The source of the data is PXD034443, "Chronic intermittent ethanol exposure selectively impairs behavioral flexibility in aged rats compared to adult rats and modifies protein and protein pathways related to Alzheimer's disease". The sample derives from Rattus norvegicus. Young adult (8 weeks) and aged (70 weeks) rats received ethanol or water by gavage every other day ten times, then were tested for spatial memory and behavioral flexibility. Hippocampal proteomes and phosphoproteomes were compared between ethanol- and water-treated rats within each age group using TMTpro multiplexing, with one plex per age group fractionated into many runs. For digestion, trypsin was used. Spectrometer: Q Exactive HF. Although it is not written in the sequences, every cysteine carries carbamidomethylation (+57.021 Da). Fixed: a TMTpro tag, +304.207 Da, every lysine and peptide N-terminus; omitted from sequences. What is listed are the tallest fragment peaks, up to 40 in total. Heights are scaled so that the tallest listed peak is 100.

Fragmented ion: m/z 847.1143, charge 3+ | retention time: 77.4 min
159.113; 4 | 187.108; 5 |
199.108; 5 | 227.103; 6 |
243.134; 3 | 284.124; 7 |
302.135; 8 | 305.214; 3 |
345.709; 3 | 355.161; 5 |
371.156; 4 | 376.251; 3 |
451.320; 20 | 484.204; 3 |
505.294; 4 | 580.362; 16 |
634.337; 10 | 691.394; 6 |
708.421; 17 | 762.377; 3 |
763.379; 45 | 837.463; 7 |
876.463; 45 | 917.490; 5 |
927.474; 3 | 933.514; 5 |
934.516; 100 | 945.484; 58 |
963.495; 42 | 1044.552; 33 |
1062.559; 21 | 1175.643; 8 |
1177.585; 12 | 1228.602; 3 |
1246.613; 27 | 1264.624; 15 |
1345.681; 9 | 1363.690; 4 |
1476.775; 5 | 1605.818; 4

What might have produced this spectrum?
1) AEEELSVDSVLEPEQEK 0.99

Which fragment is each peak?
159.113	SV-CO internal
187.108	SV internal
199.108	EP-CO internal
227.103	EP internal
243.134	EL internal
284.124	SVD-H2O internal
302.135	SVD internal
305.214	tag ion
345.709	y3-H2O^2+
355.161	PEQ internal
376.251	b1
451.320	y1
484.204	EPEQ internal
505.294	b2
580.362	y2
634.337	b3
691.394	y3-NH3
708.421	y3
763.379	b4
837.463	y4
876.463	b5
917.490	y5-NH3
934.516	y5
945.484	b6-H2O
963.495	b6
1044.552	b7-H2O
1062.559	b7
1177.585	b8
1246.613	b9-H2O
1264.624	b9
1345.681	b10-H2O
1363.690	b10
1476.775	b11
1605.818	b12

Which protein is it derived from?
Eukaryotic translation initiation factor 4 gamma, 3 (Eif4g3, A0A8I6A378), residues 716 to 732 (other genes whose proteins hold it: 1).

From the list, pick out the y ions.
y1, y2, y3, y4 and y5.

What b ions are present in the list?
b1, b2, b3, b4, b5, b6, b7, b8, b9, b10, b11 and b12.

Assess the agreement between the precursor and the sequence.
Error +0.5 ppm vs. calculated m/z 847.1139.